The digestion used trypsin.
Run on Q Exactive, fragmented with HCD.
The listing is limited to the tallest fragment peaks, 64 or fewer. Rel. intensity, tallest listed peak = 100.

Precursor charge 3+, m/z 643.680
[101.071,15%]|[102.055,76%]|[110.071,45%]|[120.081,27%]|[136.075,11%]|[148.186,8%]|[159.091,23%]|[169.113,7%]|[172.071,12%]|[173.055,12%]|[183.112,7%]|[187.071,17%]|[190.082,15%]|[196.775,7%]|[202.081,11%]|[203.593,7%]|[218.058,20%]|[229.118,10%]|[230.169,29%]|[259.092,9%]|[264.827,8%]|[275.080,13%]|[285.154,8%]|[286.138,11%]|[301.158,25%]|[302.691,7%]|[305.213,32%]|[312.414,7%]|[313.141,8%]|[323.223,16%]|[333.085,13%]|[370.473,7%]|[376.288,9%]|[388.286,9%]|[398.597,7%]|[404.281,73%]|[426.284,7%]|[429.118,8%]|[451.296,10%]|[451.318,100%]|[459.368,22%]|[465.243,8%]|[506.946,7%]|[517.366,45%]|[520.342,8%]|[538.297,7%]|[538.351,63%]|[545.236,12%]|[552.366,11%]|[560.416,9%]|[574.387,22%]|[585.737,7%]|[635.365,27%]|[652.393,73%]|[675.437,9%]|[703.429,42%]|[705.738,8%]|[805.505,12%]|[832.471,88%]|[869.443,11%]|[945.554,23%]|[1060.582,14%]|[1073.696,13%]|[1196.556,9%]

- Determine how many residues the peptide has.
  Residue count: 12.

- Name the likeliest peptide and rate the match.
  [TMTpro]-VLGEELDGC[Carbamidomethyl]NSK[TMTpro]
Estimated probability: 99%

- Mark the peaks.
  102.055 [Imm-E], 173.055 [internal DG], 187.071 [internal GE], 202.081 [internal NS], 218.058 [internal GC[Carbamidomethyl]], 229.118 [internal LD], 259.092 [internal EE], 275.080 [internal C[Carbamidomethyl]N], 286.138 [internal LDG], 305.213 [cleaved tag], 333.085 [internal DGC[Carbamidomethyl]], 376.288 [a1], 404.281 [b1], 451.318 [y1], 517.366 [b2], 520.342 [y2-H2O], 538.351 [y2], 574.387 [b3], 635.365 [y3-NH3], 652.393 [y3], 675.437 [a4], 703.429 [b4], 832.471 [b5], 869.443 [y5], 945.554 [b6], 1060.582 [b7]

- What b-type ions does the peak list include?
  b1, b2, b3, b4, b5, b6 and b7.